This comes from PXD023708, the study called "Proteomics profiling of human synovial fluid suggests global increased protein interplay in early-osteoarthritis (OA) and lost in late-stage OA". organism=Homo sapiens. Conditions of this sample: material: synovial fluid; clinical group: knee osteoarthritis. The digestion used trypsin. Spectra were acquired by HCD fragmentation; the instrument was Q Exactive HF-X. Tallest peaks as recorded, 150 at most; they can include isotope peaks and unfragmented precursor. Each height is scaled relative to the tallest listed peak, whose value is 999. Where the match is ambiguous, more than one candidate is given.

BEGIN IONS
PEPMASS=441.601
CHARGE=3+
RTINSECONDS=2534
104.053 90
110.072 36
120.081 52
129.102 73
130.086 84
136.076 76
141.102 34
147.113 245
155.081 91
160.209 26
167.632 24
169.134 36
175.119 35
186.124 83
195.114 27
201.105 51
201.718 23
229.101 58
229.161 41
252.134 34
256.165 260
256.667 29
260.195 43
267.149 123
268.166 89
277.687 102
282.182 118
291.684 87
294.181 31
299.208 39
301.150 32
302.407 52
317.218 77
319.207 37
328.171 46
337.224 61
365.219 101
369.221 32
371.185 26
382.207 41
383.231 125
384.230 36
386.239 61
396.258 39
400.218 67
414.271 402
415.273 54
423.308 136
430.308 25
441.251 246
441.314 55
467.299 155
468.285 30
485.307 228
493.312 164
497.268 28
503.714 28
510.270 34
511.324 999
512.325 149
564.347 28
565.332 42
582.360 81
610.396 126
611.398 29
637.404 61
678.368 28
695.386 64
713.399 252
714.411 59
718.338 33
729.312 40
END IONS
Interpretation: LK(+57.02)SVPMVPPGIK - 40%; alternatively (+57.02)-LKSVPMVPPGIK - 30%; alternatively none of these - 30%
Localization is not certain.
Measured neutral mass: 1321.781 Da
Identified fragments, taking the likeliest candidate:
imm(M)	104.053
y1-H2O	129.102
y1-NH3	130.086
b2-H2O^2	141.102
y1	147.113
int PG	155.081
int PP	195.114
int PM-CO	201.105
int PM	229.101
int PPG	252.134
y5^2	256.165
y5^2 M+1	256.667
y2	260.195
int PGI	268.166
b2-NH3	282.182
b5^2	291.684
int VPP	294.181
b2	299.208
y3	317.218
int VPM	328.171
int PPGI	365.219
b3	386.239
y4-H2O	396.258
y4	414.271
y4 M+1	415.273
b4-H2O	467.299
b4-NH3	468.285
b4	485.307
y5	511.324
y5 M+1	512.325
b5-H2O	564.347
b5-NH3	565.332
b5	582.360
y6	610.396
y6 M+1	611.398
b6-H2O	695.386
b6	713.399